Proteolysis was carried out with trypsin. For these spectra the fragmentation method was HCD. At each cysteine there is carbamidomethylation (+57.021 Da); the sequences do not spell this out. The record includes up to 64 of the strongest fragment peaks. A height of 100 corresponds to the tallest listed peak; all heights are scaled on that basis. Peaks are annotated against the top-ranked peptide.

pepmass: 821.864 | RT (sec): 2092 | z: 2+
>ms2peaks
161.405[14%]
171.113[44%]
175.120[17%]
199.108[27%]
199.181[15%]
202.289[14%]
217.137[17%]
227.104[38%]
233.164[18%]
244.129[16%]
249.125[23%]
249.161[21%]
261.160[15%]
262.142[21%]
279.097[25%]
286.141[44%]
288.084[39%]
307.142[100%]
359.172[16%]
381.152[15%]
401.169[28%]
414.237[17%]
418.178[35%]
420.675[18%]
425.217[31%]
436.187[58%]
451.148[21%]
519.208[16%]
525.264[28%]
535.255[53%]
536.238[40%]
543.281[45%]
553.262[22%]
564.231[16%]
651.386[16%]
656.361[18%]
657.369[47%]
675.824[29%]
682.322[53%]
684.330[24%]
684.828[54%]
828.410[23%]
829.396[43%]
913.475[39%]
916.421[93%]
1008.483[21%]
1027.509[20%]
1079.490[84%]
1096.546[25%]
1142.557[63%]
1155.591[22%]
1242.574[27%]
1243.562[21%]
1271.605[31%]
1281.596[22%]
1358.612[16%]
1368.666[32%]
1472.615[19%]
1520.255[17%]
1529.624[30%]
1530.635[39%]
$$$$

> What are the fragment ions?
307.142,y2
436.187,y3
535.255,y4
682.322,y5
829.396,y6
916.421,y7
1079.490,y8
1242.574,y9
1472.615,y11
1529.624,y12
171.113,b2
286.141,b3
401.169,b4
564.231,b5
418.178,y3-H2O
536.238,a5
288.084,internal GDD
451.148,internal GDDY
1530.635,y12 isotope

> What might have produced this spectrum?
IGDDYYSFFVECK
Confidence in the match: 0.99

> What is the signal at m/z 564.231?
m/z 564.231 = b5; the first 5 residues (IGDDY), charge 1+.

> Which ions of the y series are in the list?
y2, y3, y4, y5, y6, y7, y8, y9, y11 and y12.